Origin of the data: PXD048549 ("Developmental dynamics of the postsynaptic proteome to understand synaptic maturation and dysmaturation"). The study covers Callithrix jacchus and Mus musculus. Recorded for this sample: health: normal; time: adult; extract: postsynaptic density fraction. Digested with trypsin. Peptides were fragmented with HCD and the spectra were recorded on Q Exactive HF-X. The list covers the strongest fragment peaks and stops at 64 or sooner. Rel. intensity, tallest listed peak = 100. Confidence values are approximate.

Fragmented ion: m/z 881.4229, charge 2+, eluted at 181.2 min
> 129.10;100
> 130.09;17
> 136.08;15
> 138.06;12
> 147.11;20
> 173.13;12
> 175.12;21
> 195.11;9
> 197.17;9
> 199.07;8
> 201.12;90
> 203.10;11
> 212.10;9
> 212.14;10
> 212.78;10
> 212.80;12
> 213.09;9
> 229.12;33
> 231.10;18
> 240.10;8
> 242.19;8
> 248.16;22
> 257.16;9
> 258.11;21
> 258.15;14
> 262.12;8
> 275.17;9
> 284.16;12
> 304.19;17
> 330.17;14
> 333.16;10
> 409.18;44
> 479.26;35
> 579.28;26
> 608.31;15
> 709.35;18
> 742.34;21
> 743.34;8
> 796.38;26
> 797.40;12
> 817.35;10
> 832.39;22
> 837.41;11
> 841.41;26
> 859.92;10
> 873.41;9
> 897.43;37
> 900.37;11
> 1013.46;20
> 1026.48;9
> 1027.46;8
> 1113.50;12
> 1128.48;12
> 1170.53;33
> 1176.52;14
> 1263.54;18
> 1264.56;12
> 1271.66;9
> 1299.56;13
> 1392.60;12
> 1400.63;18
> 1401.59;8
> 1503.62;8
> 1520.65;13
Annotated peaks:
147.11: y1 +K
248.16: y2 +T
409.18: y3 +C(cm)
579.28: y5 +GI
742.34: y6 +Y
841.41: y7 +V
1013.46: y9 +GD
1176.52: y10 +Y
1392.60: y12 +ES
1520.65: y13 +Q
242.19: b2 +KI
129.10: y1-18
130.09: y1-17
1503.62: y13-17
136.08: immonium Y
Sequence: KIQESYGDVYGIC(cm)TK
Conf.: very high, 99%
Runners-up: none close
Elemental formula: C77H120N18O27S | Theoretical neutral mass: 1760.8291 Da | Mass error: +1.2 ppm | Intensity explained: 32% | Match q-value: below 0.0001 | Neutral mass: 1760.831 Da | Order taken from the database: K1-I2, E4-S5, G7-D8, G11-I12